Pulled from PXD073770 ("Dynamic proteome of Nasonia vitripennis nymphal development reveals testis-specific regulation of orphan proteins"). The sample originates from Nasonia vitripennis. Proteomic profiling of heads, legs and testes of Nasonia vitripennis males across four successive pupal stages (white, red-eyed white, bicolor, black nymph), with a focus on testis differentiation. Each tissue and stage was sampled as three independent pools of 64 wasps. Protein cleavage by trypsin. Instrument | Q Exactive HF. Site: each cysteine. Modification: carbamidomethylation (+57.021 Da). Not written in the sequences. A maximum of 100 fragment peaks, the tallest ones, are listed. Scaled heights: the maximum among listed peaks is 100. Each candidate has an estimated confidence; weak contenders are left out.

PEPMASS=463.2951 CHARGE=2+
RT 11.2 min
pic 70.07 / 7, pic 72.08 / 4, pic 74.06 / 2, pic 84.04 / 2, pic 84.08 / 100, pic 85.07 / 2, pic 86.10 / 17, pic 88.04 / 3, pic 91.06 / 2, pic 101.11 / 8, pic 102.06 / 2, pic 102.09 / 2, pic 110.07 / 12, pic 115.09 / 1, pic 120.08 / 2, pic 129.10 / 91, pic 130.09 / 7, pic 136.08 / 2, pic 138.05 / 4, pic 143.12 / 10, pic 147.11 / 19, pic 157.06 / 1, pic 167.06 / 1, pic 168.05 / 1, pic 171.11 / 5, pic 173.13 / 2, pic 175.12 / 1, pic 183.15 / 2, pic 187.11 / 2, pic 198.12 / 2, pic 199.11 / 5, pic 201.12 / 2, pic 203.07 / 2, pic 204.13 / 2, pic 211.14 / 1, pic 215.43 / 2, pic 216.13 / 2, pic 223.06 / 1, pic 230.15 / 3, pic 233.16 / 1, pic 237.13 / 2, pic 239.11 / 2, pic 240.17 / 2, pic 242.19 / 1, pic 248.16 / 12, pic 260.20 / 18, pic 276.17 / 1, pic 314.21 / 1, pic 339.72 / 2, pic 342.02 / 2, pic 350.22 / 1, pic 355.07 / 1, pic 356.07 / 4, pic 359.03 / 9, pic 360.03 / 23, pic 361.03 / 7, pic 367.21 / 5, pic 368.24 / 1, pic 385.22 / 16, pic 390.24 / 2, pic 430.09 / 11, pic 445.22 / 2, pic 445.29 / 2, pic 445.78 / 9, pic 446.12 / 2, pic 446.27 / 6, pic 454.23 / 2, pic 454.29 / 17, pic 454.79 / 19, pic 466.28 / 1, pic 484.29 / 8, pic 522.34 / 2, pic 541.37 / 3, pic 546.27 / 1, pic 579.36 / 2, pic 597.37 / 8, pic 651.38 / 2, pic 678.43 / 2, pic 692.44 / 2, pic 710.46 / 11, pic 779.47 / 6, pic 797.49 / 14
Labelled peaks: 147.11 [y1]; 248.16 [y2]; 385.22 [y3]; 484.29 [y4]; 597.37 [y5]; 710.46 [y6]; 797.49 [y7]; 216.13 [b2]; 541.37 [b5]; 678.43 [b6]; 339.72 [b6++]; 390.24 [b7++]; 129.10 [y1-H2O]; 130.09 [y1-NH3]; 230.15 [y2-H2O]; 367.21 [y3-H2O]; 466.28 [y4-H2O]; 579.36 [y5-H2O]; 692.44 [y6-H2O]; 198.12 [b2-H2O]; 199.11 [b2-NH3]; 101.11 [a1]; 454.29 [prec-H2O++]; 454.79 [prec-NH3++]; 314.21 [internal SLL]; 350.22 [internal LVH]; 72.08 [V immonium]; 74.06 [T immonium]; 84.08 [K-NH3 immonium]; 86.10 [L/I immonium]; 110.07 [H immonium]
Leading candidate: KSLLVHTK (prob. 0.99)
Elemental formula: C42H76N12O11 | Monoisotopic mass: 924.5757 Da | Mass error: -0.0 ppm | Matched intensity: 69% | Backbone bonds with an ion: 7 of 7 | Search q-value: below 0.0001